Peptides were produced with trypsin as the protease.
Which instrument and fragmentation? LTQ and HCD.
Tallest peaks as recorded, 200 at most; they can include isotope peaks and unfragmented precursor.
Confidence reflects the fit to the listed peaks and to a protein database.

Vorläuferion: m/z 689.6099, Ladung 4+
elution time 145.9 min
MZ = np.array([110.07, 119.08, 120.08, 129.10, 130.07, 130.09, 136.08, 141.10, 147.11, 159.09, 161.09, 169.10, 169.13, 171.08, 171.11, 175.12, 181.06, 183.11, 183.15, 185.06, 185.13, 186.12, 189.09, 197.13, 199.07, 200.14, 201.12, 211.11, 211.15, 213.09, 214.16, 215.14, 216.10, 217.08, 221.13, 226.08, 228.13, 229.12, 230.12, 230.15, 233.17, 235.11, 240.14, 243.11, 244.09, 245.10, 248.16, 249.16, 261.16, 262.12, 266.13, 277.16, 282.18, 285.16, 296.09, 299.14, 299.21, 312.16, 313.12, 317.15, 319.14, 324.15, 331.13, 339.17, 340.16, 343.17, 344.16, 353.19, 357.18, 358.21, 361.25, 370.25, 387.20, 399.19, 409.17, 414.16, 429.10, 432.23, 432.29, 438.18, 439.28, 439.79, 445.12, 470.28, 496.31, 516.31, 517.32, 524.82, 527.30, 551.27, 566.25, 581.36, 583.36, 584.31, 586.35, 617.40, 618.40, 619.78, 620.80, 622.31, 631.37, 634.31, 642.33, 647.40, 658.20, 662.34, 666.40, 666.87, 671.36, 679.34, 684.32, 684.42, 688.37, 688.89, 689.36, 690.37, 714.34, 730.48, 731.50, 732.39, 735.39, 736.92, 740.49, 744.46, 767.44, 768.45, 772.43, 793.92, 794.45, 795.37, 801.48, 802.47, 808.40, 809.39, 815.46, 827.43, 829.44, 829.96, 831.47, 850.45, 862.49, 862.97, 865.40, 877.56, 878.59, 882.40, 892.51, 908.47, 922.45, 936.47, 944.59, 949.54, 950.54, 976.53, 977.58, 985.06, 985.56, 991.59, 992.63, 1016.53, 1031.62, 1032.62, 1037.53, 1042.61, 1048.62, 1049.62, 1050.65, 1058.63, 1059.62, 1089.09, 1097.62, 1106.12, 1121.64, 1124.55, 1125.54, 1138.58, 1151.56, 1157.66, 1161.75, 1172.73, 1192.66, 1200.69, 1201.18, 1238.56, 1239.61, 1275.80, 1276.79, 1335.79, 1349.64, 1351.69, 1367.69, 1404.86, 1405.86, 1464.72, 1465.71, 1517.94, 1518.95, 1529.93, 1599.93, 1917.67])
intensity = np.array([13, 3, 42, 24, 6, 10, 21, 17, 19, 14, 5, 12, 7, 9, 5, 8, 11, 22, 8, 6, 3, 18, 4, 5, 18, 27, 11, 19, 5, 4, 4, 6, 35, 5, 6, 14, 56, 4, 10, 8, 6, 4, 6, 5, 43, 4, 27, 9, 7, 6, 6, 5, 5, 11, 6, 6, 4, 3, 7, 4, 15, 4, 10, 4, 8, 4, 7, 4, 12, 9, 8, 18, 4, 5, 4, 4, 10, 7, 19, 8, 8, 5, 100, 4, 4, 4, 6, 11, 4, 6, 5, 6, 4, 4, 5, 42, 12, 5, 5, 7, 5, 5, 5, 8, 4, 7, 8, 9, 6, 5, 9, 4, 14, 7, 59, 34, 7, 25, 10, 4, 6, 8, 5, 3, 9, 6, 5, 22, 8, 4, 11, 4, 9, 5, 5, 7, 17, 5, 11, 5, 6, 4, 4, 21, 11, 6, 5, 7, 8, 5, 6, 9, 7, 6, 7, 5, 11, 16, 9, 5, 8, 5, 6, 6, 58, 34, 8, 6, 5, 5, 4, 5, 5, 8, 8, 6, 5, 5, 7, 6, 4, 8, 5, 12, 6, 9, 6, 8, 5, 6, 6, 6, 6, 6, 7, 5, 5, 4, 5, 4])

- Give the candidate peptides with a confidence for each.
  INESTQNWHQLENIGNFIK[Carbamidomethyl]AITK
How sure: strong
Close rivals: n/a

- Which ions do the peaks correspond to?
  110.07 immonium H
120.08 immonium F
129.10 y(1)-H2O
130.09 y(1)-NH3
147.11 y(1)
159.09 immonium W
200.14 a(2)
211.11 b(2)-NH3
228.13 b(2)
230.15 y(2)-H2O
248.16 y(2)
249.16 y(2) M+1
285.16 internal-NIG
299.14 internal-STQ-H2O
313.12 internal-NES-H2O
317.15 internal-STQ
319.14 internal-GNF
331.13 internal-NES
339.17 b(3)-H2O
340.16 b(3)-NH3
357.18 b(3)
361.25 y(3)
370.25 internal-IK[Carbamidomethyl]A
432.29 y(4)
439.28 y(7)^2
439.79 y(7)^2 M+1
496.31 y(8)^2
524.82 y(9)^2
581.36 y(10)^2
617.40 y(5)
618.40 y(5) M+1
619.78 b(10)^2
730.48 y(6)
877.56 y(7)
976.53 y(16)-NH3^2
985.06 y(16)^2
985.56 y(16)^2 M+1
991.59 y(8)
1048.62 y(9)
1049.62 y(9) M+1
1238.56 b(10)

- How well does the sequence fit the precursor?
  The mass error is +0.6 ppm, as the calculated m/z is 689.6095.

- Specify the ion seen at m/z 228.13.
  That peak, m/z 228.13, is b(2): the first 2 residues (IN), charge 1+.

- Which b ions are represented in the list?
  b2, b3 and b10.

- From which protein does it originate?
  Calponin-1 (CNN1, P51911), residues 75 to 97.